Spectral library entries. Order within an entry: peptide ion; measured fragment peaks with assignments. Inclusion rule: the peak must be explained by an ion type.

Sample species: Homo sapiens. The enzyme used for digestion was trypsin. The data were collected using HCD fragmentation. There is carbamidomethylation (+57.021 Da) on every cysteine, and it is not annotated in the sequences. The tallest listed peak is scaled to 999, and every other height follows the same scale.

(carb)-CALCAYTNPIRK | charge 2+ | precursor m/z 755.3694
* (129.102,234) = y1-H2O
* (130.087,110) = y1-NH3
* (133.043,137) = imm C(cam)
* (136.076,68) = imm Y
* (147.113,124) = y1
* (176.048,144) = a1
* (204.044,337) = b1
* (204.081,78) = int CA-CO
* (232.075,120) = int CA
* (275.081,999) = b2
* (345.159,157) = int ALC
* (360.170,84) = a3
* (388.164,319) = b3
* (513.352,230) = y4
* (548.195,79) = b4
* (561.789,124) = y9++
* (618.332,114) = y10++
* (627.394,168) = y5
* (653.848,80) = y11++
* (728.442,321) = y6
* (746.858,70) = prec-NH3++
* (747.360,74) = prec-NH3++ isotope
* (874.483,58) = y7-NH3
* (891.506,455) = y7
* (962.542,539) = y8
* (1122.571,773) = y9
* (1235.654,213) = y10
* (1306.702,245) = y11
Match probability: 99%

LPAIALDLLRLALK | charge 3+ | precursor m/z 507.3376
* (129.103,297) = y1-H2O
* (130.086,330) = y1-NH3
* (141.102,500) = int PA-CO
* (147.113,603) = y1
* (157.134,394) = int AI-CO
* (169.097,840) = int PA
* (183.150,323) = a2
* (185.128,312) = int AI
* (211.144,266) = b2
* (256.166,181) = int AIA
* (260.197,187) = y2
* (282.180,313) = b3
* (353.218,99) = int PAIA
* (413.798,176) = y7++
* (469.642,846) = y13+++
* (527.851,264) = y9++
* (538.844,102) = b10++
* (563.374,555) = y10++
* (600.417,69) = y5
* (619.913,731) = y11++
* (655.434,999) = y12++
* (703.961,512) = y13++
* (713.503,98) = y6
* (826.582,215) = y7
* (941.617,487) = y8
* (1054.691,263) = y9
* (1125.733,511) = y10
* (1260.799,73) = b12
Match probability: 99%

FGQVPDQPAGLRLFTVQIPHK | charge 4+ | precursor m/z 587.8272
* (185.093,85) = int PD-CO
* (186.088,100) = int GQ
* (205.097,125) = b2
* (213.087,226) = int PD
* (235.119,296) = int PH
* (284.172,92) = y2
* (285.156,95) = int GQV
* (305.162,87) = a3
* (333.155,843) = b3
* (341.146,421) = int PDQ
* (363.215,119) = y3-H2O
* (381.225,692) = y3
* (404.229,176) = a4
* (432.223,244) = b4
* (526.314,142) = y14+++
* (622.371,110) = y5
* (639.699,185) = y17+++
* (640.029,252) = y17+++ isotope
* (704.931,193) = y12++
* (740.445,265) = y13++
* (780.453,107) = y14-NH3++
* (788.971,946) = y14++
* (789.471,999) = y14++ isotope
* (844.484,102) = y15-NH3++
* (853.004,129) = y15++
* (910.516,190) = y16++
Match probability: 99%

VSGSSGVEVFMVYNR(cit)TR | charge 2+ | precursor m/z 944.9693
* (136.077,148) = imm Y
* (175.120,251) = y1
* (226.120,205) = b3-H2O
* (244.130,149) = b3
* (276.168,182) = y2
* (286.141,144) = int GVE
* (457.207,351) = b6-H2O
* (547.300,273) = y4
* (685.315,171) = b8-H2O
* (693.339,164) = y5-NH3
* (703.326,154) = b8
* (710.361,863) = y5
* (809.429,445) = y6
* (940.473,569) = y7
* (1070.517,247) = y8-NH3
* (1087.542,999) = y8
* (1186.611,396) = y9
* (1298.630,194) = y10-NH3
* (1315.653,448) = y10
Match probability: 98%

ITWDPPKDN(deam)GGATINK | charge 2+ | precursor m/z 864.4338
* (129.102,860) = y1-H2O
* (130.086,214) = y1-NH3
* (147.113,349) = y1
* (159.092,999) = imm W
* (187.144,712) = a2
* (215.139,460) = b2
* (226.156,134) = int PK
* (244.129,231) = y2-NH3
* (261.156,905) = y2
* (288.135,181) = int TW
* (302.113,284) = int WD
* (323.207,242) = int PPK
* (403.161,447) = int TWD
* (438.236,150) = int DPPK
* (516.247,132) = b4
* (553.264,411) = int PPKDN(deam)
* (660.368,382) = y7
* (775.398,136) = y8
* (890.425,120) = y9
* (1018.523,146) = y10
* (1115.565,245) = y11
* (1194.612,122) = y12-H2O
* (1212.622,676) = y12
Match probability: 99%